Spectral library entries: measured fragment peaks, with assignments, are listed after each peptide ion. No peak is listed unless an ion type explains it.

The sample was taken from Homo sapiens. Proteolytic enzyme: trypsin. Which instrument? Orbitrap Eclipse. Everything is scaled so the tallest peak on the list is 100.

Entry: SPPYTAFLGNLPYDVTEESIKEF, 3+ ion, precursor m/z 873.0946
120.080	29	immonium F
136.076	15	immonium Y
157.097	18	a2
166.086	19	y1
185.090	15	b2
277.119	27	y2-H2O
376.152	41	PYD internal
423.222	19	y3
475.221	19	PYDV internal
617.298	18	b6
728.848	19	y12^2+
729.345	21	y12^2+ 13C
746.344	18	b7-H2O
764.364	50	b7
877.448	40	b8
934.466	19	b9
982.473	36	y8
1048.508	46	b10
1143.577	20	b11-H2O
1161.598	64	b11
1196.567	22	y10
1359.629	15	y11
1456.683	100	y12
Chance of being right: 99%

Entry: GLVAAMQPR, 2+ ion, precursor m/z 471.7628
86.096	66	immonium L/I
143.117	41	a2
171.112	41	b2
175.118	22	y1
270.181	16	b3
272.173	15	y2
531.271	19	y4
602.308	58	y5
673.345	100	y6
772.414	26	y7
Chance of being right: 99%

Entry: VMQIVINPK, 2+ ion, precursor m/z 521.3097
86.096	27	immonium L/I
101.070	14	immonium Q
104.052	18	immonium M
129.102	8	y1-H2O
130.086	7	y1-NH3
147.112	18	y1
203.120	100	a2
231.116	33	b2
244.165	30	y2
358.208	37	y3
359.173	31	b3
373.189	9	MQI internal
471.293	31	y4
570.360	61	y5
683.446	78	y6
794.480	39	y7-NH3
811.504	94	y7
942.541	13	y8
Chance of being right: 99%